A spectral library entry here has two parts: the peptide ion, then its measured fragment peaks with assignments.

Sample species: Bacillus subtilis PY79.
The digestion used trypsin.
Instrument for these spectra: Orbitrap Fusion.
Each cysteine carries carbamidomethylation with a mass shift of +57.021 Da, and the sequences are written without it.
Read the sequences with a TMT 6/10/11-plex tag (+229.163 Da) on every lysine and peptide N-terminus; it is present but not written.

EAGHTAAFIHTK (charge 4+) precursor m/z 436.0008
110.071 : 100 (imm(H))
120.081 : 17 (imm(F))
145.097 : 4 (internal TA-CO)
173.092 : 8 (internal TA)
176.160 : 3
188.160 : 2
191.118 : 3 (internal AF-CO)
195.088 : 2 (internal GH)
219.113 : 2 (internal AF)
230.171 : 27 (whole tag)
233.165 : 2
239.114 : 5 (internal HT)
244.130 : 11 (internal TAA)
248.181 : 4
251.151 : 3 (internal IH)
259.265 : 68
290.151 : 3 (internal AAF)
311.146 : 2
331.219 : 5 (a1)
333.178 : 2
359.214 : 16 (b1)
376.277 : 34 (y1)
402.256 : 8 (a2)
430.251 : 26 (b2)
433.299 : 5
438.241 : 2
443.283 : 2
459.278 : 7 (a3)
459.315 : 6 (y2-H2O)
476.322 : 2
477.325 : 64 (y2)
486.271 : 3
487.273 : 69 (b3)
487.310 : 11
489.362 : 3
565.284 : 5
580.342 : 2
596.335 : 39 (a4)
596.375 : 35 (y3-H2O)
614.385 : 35 (y3)
624.333 : 31 (b4)
637.388 : 2
642.345 : 2
679.374 : 16
681.354 : 14
697.389 : 8 (a5)
707.373 : 35 (b5-H2O)
709.459 : 6 (y4-H2O)
725.383 : 35 (b5)
727.469 : 4 (y4)
750.414 : 47
752.394 : 15
768.426 : 3 (a6)
778.408 : 51 (b6-H2O)
796.419 : 32 (b6)
821.449 : 6
823.428 : 5
849.446 : 38 (b7-H2O)
867.456 : 37 (b7)
968.520 : 13
986.530 : 3 (a8)
996.515 : 9 (b8-H2O)
1014.525 : 3 (b8)
1704.962 : 4
Confidence: 99%

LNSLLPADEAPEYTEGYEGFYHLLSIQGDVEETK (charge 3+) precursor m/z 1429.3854
110.071 : 13 (imm(H))
120.081 : 2 (imm(F))
136.076 : 7 (imm(Y))
176.160 : 5
178.234 : 10
188.160 : 4
199.108 : 3 (internal PE-CO)
223.156 : 6 (internal HL-CO)
227.103 : 11 (internal PE)
230.170 : 34 (whole tag)
251.151 : 6 (internal HL)
259.266 : 73
273.135 : 2 (internal YH-CO)
284.125 : 8 (internal PAD)
301.130 : 5 (internal YH)
315.167 : 3 (internal NSL)
315.260 : 8 (a1)
316.114 : 3 (internal ADE)
343.255 : 11 (b1)
346.224 : 3
376.276 : 17 (y1)
390.166 : 6 (internal PEY)
413.168 : 9 (internal PADE)
414.214 : 5 (internal YHL)
429.304 : 3 (a2)
448.199 : 3 (internal FYH)
457.298 : 16 (b2)
473.205 : 5
477.325 : 19 (y2)
484.205 : 7 (internal PADEA)
505.221 : 3 (internal GFYH)
516.336 : 15 (a3)
526.319 : 5 (b3-H2O)
544.331 : 50 (b3)
602.247 : 3
606.368 : 16 (y3)
611.410 : 2
618.304 : 3
627.404 : 3
629.420 : 28 (a4)
639.404 : 12 (b4-H2O)
656.419 : 4
657.415 : 87 (b4)
710.303 : 2
735.411 : 13 (y4)
742.504 : 11 (a5)
769.497 : 3
770.500 : 100 (b5)
834.479 : 23 (y5)
938.588 : 8 (b7)
949.498 : 3 (y6)
1006.527 : 24 (y7)
1053.618 : 16 (b8)
1116.576 : 4 (y8-H2O)
1117.561 : 12 (y8-NH3)
1134.586 : 12 (y8)
1182.659 : 15 (b9)
1243.229 : 3
1247.670 : 5 (y9)
1253.697 : 24 (b10)
1334.702 : 22 (y10)
1447.785 : 14 (y11)
1479.794 : 3 (b12)
1560.871 : 5 (y12)
Confidence: 99%

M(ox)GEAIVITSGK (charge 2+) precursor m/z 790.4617
110.072 : 1
176.160 : 4
178.237 : 1
188.160 : 4
215.114 : 3
230.171 : 30 (whole tag)
248.182 : 3
259.270 : 100
267.110 : 1
285.213 : 2
301.245 : 2
313.209 : 2
329.240 : 2
340.228 : 2
355.174 : 2
376.277 : 11 (y1)
400.277 : 2
405.360 : 1
418.277 : 1
433.299 : 7 (y2)
471.278 : 3
499.273 : 8 (b3-CH4SO)
520.331 : 7 (y3)
542.315 : 2
563.272 : 2 (b3)
570.311 : 10 (b4-CH4SO)
587.430 : 1
602.373 : 5
621.379 : 10 (y4)
634.309 : 2 (b4)
655.401 : 4
679.448 : 2
683.395 : 13 (b5-CH4SO)
689.406 : 4
715.445 : 2
734.463 : 9 (y5)
747.391 : 1 (b5)
747.504 : 7
754.468 : 1
758.463 : 30 (precursor-CH4SO^2)
760.427 : 2
768.937 : 1
773.482 : 3
782.463 : 13 (b6-CH4SO)
782.951 : 1
833.532 : 7 (y6)
895.548 : 6 (b7-CH4SO)
903.539 : 2
935.610 : 3
946.616 : 4 (y7)
963.605 : 2
996.594 : 2 (b8-CH4SO)
1009.564 : 4
1017.649 : 3 (y8)
1032.627 : 4
1091.603 : 1
1108.632 : 6
1203.718 : 5 (y10)
1207.697 : 2
1278.735 : 1
1286.752 : 3
1357.790 : 17
1365.772 : 2
1421.761 : 1
Confidence: 99%